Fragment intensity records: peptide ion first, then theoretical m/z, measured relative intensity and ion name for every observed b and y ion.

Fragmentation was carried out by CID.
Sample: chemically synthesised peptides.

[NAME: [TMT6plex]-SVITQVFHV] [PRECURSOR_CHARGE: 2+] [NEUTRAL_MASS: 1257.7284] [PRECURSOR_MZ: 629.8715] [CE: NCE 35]
  Peak m/z          I Annotation
--------------------------------
   255.145         23         y2
   315.174          2       y5++
   317.202          1         b1
   402.214         12         y3
   416.271          4         b2
   501.282          4         y4
   529.355         11         b3
   571.332        100       b8++
   730.388          3         y6
   758.461         27         b5
   843.472          2         y7
   857.529         54         b6
  1004.598         88         b7

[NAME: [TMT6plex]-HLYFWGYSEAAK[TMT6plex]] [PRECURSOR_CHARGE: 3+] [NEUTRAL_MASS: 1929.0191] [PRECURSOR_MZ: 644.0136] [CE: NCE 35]
  Peak m/z          I Annotation
--------------------------------
   367.229          3         b1
   367.716          1       y5++
   376.276         40         y1
   395.726          1       b4++
   447.313         58         y2
   449.248          5       y6++
   477.758          1       y7++
   480.313          3         b2
   488.766          6       b5++
   517.276         16       b6++
   518.350         46         y3
   570.798          7       y8++
   598.808         30       b7++
   706.845         56       b9++
   734.425         16         y5
   742.364        100      b10++
   777.883         58      b11++
   790.445          7         b4
   897.488          3         y6
   954.509          3         y7
   976.524          3         b5
  1033.546          4         b6
  1196.609          2         b7

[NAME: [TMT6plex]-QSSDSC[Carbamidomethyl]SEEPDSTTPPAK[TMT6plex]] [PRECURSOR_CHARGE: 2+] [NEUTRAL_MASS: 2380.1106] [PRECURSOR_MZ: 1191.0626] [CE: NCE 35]
  Peak m/z          I Annotation
--------------------------------
   358.229          2         b1
   376.276         10         y1
   447.313          1         y2
   532.293          2         b3
   544.366         11         y3
   641.418        100         y4
   647.320         34         b4
   734.352          2         b5
   742.466         13         y5
   843.514          2         y6
   867.906          2      y14++
   894.382          5         b6
   930.546         74         y7
   981.414          8         b7
  1045.573          2         y8
  1110.457         21         b8
  1142.625         55         y9
  1239.500         57         b9
  1271.668          7        y10
  1400.711          2        y11
  1451.579         70        b11
  1487.743          7        y12
  1538.611          3        b12
  1639.659          7        b13
  1647.773          2        y13
  1734.805         22        y14
  1740.707         30        b14
  1849.832          2        y15
  1936.864          2        y16

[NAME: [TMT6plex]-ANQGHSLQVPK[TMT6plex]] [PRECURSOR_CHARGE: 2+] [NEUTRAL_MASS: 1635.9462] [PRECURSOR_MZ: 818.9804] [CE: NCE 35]
  Peak m/z          I Annotation
--------------------------------
   301.207          2         b1
   376.276         18         y1
   415.250          4         b2
   473.328        100         y2
   519.319          2       y7++
   533.286          4       b8++
   543.309         10         b3
   572.397         17         y3
   582.820          3       b9++
   600.330          7         b4
   668.880          3      y10++
   700.456         12         y4
   737.389         18         b5
   813.540          3         y5
   824.421          2         b6
   900.572         11         y6
   937.505          9         b7
  1037.630         10         y7
  1065.564         35         b8
  1094.652         11         y8
  1164.632         78         b9
  1222.711          2         y9
  1261.685          3        b10
  1336.753          2        y10

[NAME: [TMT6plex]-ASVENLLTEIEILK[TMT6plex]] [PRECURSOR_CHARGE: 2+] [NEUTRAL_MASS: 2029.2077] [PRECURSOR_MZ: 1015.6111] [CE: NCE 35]
  Peak m/z          I Annotation
--------------------------------
   301.207          2         b1
   376.276         50         y1
   388.239         14         b2
   487.308         10         b3
   489.360         38         y2
   594.376          4       y8++
   602.444         52         y3
   616.350         38         b4
   730.393         68         b5
   731.486         80         y4
   821.995         14      y12++
   843.477        100         b6
   844.570         74         y5
   865.511          4      y13++
   956.561         84         b7
   973.613         56         y6
  1057.609         18         b8
  1074.661         80         y7
  1186.652         62         b9
  1187.745         66         y8
  1299.736         34        b10
  1300.829         30         y9
  1414.872         28        y10
  1428.778         28        b11
  1541.862         22        b12
  1543.914         20        y11
  1642.983          2        y12
  1654.946         12        b13
  1730.015         14        y13

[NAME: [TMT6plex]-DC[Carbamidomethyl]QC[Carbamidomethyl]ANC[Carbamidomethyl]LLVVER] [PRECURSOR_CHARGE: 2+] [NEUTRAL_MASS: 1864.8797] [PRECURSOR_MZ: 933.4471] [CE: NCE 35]
  Peak m/z          I Annotation
--------------------------------
   304.162          4         y2
   345.197         31         b1
   403.230         13         y3
   502.298         14         y4
   505.228         19         b2
   615.382         19         y5
   617.308          6      y10++
   633.286         29         b3
   681.337          2      y11++
   728.466         18         y6
   761.352          4      y12++
   793.317         32         b4
   864.354         36         b5
   888.497        100         y7
   978.397         29         b6
  1002.540         27         y8
  1073.577         33         y9
  1138.428         24         b7
  1233.608         43        y10
  1251.512         42         b8
  1361.666         16        y11
  1364.596         46         b9
  1463.664         43        b10
  1521.697         49        y12
  1562.733         22        b11
  1691.775         41        b12

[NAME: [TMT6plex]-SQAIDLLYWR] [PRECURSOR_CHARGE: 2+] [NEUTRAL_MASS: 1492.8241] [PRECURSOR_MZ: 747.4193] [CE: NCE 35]
  Peak m/z          I Annotation
--------------------------------
   317.202         37         b1
   361.198         17         y2
   375.719          3       y5++
   445.261         71         b2
   489.774          9       y7++
   516.298         98         b3
   524.262         24         y3
   525.293         11       y8++
   629.382        100         b4
   637.346         19         y4
   744.409         25         b5
   750.430         22         y5
   857.493         63         b6
   865.457         38         y6
   970.577         97         b7
   978.541         22         y7
  1049.578         32         y8
  1133.640         88         b8
  1177.636         26         y9
  1319.720         18         b9

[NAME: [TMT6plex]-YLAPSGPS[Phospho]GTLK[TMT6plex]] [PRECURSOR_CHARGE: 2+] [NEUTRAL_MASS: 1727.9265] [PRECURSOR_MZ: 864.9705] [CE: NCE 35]
  Peak m/z          I Annotation
--------------------------------
   376.276         51         y1
   393.234         17         b1
   456.244          8       y6++
   484.754          2       y7++
   489.360         13         y2
   506.318         37         b2
   528.270         10       y8++
   576.797          8       y9++
   577.355         81         b3
   590.407          6         y3
   612.315          6      y10++
   647.429         29         y4
   674.407         10         b4
   761.440        100         b5
   814.427         25         y5
   818.461         27         b6
   911.480          2         y6
   915.514         14         b7
   968.502          6         y7
  1055.534         25         y8
  1082.512          5         b8
  1139.534          5         b9
  1152.586         38         y9
  1223.623          8        y10
  1336.708         11        y11
  1353.665         13        b11

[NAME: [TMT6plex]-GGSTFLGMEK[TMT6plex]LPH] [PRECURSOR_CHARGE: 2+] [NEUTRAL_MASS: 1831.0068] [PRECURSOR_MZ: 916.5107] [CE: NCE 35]
  Peak m/z          I Annotation
--------------------------------
   431.245          2         b3
   532.293          2         b4
   679.361          8         b5
   723.471          5         y4
   733.908         55      b10++
   790.450        100      b11++
   792.445         12         b6
   838.976         19      b12++
   849.467          5         b7
   852.514          6         y5
   980.507          4         b8
   983.555          2         y6
  1040.576         12         y7
  1109.550         10         b9
  1153.660          4         y8
  1300.729          3         y9
  1401.776          1        y10
  1466.808          5        b10
  1579.892          9        b11
  1676.945          3        b12

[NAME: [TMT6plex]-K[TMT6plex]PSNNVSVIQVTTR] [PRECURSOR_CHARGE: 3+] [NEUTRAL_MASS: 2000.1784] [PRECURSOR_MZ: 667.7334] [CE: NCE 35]
  Peak m/z          I Annotation
--------------------------------
   276.167          2         y2
   294.218         17       b1++
   342.744          2       b2++
   359.216          3       y6++
   377.214         10         y3
   386.260          2       b3++
   443.282         18       b4++
   452.267          6       y8++
   476.283         15         y4
   500.303        100       b5++
   501.801          9       y9++
   549.837         91       b6++
   558.822          2      y10++
   587.428         40         b1
   593.353         58       b7++
   604.341         33         y5
   615.844          7      y11++
   642.887         62       b8++
   659.360         23      y12++
   699.429         44       b9++
   707.886         21      y13++
   717.425         35         y6
   763.459         62      b10++
   771.513          2         b3
   812.993         30      b11++
   816.494         21         y7
   863.517          6      b12++
   885.556          7         b4
   903.526         75         y8
   914.041         12      b13++
   999.599          3         b5
  1002.594         11         y9
  1098.667          4         b6
  1116.637          7        y10
  1185.699          1         b7
  1230.680          4        y11
  1284.768          2         b8
  1317.712          1        y12
  1397.852          3         b9
  1414.765         16        y13

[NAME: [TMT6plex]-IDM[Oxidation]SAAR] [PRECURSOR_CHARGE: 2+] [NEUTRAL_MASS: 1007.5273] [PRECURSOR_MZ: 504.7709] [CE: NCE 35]
  Peak m/z          I Annotation
--------------------------------
   175.119         13         y1
   246.156          2         y2
   317.193          3         y3
   343.254          7         b1
   404.225          3         y4
   458.281        100         b2
   551.261         69         y5
   605.317          2         b3
   666.288          5         y6
   692.349          3         b4
   763.386         13         b5
   834.423         25         b6